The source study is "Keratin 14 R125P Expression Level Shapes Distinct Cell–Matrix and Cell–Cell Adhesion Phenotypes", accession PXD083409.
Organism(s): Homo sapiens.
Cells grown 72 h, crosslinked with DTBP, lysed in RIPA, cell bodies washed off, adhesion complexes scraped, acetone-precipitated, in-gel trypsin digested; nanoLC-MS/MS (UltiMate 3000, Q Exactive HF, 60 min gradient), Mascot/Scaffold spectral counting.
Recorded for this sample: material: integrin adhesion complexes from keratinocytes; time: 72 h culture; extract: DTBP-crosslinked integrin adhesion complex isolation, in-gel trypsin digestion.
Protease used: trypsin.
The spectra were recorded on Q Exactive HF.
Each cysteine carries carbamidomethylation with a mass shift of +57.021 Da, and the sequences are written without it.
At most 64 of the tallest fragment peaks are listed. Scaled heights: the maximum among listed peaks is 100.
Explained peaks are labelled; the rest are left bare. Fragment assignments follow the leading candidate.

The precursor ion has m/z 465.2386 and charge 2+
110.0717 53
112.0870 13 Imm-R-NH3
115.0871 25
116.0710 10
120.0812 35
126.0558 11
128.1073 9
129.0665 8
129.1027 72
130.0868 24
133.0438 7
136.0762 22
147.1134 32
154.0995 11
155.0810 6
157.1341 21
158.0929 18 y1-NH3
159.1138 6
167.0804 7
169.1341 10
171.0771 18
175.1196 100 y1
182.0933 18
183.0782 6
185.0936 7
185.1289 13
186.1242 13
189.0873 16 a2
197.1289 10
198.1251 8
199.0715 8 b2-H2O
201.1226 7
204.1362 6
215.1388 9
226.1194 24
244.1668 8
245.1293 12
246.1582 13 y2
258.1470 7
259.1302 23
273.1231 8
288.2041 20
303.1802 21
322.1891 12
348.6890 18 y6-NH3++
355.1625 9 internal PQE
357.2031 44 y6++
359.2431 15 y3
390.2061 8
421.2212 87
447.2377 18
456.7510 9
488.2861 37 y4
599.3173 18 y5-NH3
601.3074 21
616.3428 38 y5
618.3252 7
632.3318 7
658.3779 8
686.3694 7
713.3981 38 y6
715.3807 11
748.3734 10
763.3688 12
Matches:
  ESPQEIAR (0.99)
Mods: none; Precursor error: +1.3 ppm; Explained intensity: 32%; Backbone bonds with an ion: 6 of 7; Source protein: Sorbitol dehydrogenase (SORD, Q00796); Order not shown by the fragments: E1-S2